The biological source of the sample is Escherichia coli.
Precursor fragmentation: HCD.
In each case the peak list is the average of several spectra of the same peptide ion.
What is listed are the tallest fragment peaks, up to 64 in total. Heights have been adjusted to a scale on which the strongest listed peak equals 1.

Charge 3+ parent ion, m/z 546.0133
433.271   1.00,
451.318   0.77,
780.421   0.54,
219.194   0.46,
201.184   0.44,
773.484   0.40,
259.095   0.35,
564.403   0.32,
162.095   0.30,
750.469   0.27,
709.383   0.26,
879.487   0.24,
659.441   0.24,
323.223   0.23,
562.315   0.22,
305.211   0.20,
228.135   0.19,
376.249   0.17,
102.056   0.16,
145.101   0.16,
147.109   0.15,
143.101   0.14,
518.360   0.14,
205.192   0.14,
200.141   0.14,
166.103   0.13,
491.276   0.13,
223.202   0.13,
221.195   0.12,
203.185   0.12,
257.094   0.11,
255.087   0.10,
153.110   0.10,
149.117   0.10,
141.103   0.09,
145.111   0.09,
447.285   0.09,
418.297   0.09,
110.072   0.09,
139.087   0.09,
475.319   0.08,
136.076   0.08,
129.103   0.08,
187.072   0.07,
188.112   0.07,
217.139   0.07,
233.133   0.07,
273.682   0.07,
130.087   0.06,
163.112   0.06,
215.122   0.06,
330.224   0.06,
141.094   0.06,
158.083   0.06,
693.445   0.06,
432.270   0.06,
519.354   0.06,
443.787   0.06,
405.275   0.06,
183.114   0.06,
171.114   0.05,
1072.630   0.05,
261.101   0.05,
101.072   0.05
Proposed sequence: (+304.21)-QIINIGELK(+304.21)
Conf.: 99%
Mods: an iTRAQ 8-plex tag on the N-terminus and an iTRAQ 8-plex tag on K9
Elemental formula: C60[13C]14H130N18[15N]2O20
Monoisotopic mass: 1635.0181 Da
Source protein: Imidazole glycerol phosphate synthase subunit HisF (hisF, P60664)
Organism: Escherichia coli
Order not fixed by the main ion series: none
Annotated peaks: imm. Q 101.072 | imm. E 102.056 | tag ion 305.211 | a1 405.275 | b1 433.271 | y1 451.318 | a2 518.360 | y2 564.403 | b3 659.441 | y3 693.445 | y4 750.469 | b4 773.484 | b7 1072.630